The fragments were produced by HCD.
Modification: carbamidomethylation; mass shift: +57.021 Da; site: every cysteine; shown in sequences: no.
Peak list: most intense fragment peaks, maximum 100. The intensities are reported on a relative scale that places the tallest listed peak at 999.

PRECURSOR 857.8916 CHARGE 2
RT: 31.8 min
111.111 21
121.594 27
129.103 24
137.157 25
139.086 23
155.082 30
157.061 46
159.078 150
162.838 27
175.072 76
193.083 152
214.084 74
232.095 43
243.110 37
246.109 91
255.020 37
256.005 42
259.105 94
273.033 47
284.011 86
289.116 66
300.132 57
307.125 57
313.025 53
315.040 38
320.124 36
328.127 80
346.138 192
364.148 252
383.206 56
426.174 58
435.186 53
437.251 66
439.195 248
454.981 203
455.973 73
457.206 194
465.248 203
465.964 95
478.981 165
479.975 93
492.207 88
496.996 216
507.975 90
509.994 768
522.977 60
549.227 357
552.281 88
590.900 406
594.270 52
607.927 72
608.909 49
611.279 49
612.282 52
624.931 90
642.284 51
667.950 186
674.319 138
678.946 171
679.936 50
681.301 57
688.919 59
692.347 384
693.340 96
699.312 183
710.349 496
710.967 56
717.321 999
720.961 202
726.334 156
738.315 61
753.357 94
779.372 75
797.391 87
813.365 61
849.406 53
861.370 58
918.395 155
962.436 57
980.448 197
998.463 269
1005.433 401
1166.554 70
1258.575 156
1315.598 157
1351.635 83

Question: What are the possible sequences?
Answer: TGSPGGPGVSGGSPAGGAGGGSS
Confidence in the match: 0.99

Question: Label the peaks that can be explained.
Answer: 717.321 y10 | 710.349 b9 | 1005.433 y14 | 692.347 b9-H2O | 549.227 y8 | 998.463 b13 | 364.148 y5 | 439.195 b6-H2O | 465.248 internal PGGPGV | 980.448 b13-H2O | 457.206 b6 | 346.138 y5-H2O | 699.312 y10-H2O | 1315.598 y18 | 1258.575 y17 | 918.395 y13 | 193.083 y2 | 159.078 b2 | 259.105 internal GGGS | 246.109 b3 | 492.207 y7 | 797.391 b10 | 1351.635 b18 | 175.072 y2-H2O | 779.372 b10-H2O | 1166.554 b15 | 289.116 y4-H2O | 861.370 y12 | 307.125 y4 | 435.186 y6 | 611.279 b8 | 232.095 y3-H2O | 243.110 internal GGAG | 155.082 internal PG

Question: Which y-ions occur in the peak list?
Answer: y2, y4, y5, y6, y7, y8, y10, y12, y13, y14, y17 and y18.